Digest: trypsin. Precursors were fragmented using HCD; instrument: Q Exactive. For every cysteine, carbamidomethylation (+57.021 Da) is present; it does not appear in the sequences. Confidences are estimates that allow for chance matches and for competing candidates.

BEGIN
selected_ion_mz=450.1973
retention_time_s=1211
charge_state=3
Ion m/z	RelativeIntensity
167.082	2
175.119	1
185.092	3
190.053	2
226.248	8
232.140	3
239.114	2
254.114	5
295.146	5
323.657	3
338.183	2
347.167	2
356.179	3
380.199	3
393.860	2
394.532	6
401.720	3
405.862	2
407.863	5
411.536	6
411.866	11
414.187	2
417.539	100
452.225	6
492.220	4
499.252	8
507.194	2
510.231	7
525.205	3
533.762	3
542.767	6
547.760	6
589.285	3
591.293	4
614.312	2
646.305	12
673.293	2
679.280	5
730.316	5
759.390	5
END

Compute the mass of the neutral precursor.
1347.570 Da, i.e. (m/z − 1.00728) × 3.

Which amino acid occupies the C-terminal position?
R, that is, arginine.

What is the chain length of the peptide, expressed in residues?
Length: 11 residues.

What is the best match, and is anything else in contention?
S(+79.97)PSTHIGHNYR (0.95)

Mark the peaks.
175.119 [y1], 338.183 [y2], 452.225 [y3], 589.285 [y4], 295.146 [y4^2+], 646.305 [y5], 323.657 [y5^2+], 759.390 [y6], 380.199 [y6^2+], 499.252 [y8^2+], 542.767 [y9^2+], 591.293 [y10^2+], 394.532 [y10^3+], 533.762 [y9-H2O^2+], 167.082 [b2-H3PO4], 254.114 [b3-H3PO4], 492.220 [b5-H3PO4], 417.539 [precursor-H3PO4^3+], 185.092 [internal PS], 239.114 [internal TH]
Another precursor seems to contribute: EHGNSPGYYDGR [z=3] - 232.140 [y2], 347.167 [y3], 510.231 [y4], 525.205 [b5], 673.293 [y5], 679.280 [b7], 730.316 [y6]